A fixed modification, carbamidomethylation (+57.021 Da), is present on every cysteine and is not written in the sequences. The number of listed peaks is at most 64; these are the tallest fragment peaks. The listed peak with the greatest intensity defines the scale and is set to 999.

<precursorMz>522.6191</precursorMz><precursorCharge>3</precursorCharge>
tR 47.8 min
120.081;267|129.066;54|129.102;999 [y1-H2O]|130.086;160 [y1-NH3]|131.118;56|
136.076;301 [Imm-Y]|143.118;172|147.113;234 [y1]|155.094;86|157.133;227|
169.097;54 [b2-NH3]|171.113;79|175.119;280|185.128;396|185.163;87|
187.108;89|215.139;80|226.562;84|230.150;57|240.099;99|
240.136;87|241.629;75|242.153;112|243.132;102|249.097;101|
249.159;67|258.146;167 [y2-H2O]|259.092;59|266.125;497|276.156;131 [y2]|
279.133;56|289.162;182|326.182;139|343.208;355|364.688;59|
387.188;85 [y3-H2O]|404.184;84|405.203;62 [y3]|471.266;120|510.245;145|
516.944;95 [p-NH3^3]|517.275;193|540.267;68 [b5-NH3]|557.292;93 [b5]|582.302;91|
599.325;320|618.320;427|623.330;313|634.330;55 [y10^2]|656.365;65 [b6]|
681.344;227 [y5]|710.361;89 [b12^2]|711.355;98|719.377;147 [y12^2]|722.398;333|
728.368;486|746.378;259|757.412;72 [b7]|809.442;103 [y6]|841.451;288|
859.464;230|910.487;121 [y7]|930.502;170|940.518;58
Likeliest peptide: KGIEEVTKYIEEK (confident)
Modified residues: none
Molecular formula: C70H116N16O24
Monoisotopic mass: 1564.8348 Da
Matched intensity: 30%
Protein: Leucine--tRNA ligase (leuS, H9U9L7)
Position in protein: 394-406
Taxon: Fervidobacterium pennivorans
Stretches of unproven order: G2-I3, Y9-I10
Probable second peptide in the scan: HQPFLVIEQQPAR, charge 3, m/z 521.62; its peaks: y1 175.119, b2 266.125, y3 343.208, y4 471.266, b4 510.245, y5 599.325, b5 623.330, b6 722.398, y6 728.368, y7 841.451, y8 940.518

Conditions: organism=Fervidobacterium pennivorans DSM 9078. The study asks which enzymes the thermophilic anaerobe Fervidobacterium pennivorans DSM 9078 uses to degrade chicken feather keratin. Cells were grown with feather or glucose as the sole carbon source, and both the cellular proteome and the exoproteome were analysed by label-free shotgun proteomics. The sample: strain: DSM 9078; genome: CP003260. The proteins were cleaved with trypsin. The mass spectrometer was Orbitrap Exploris 480.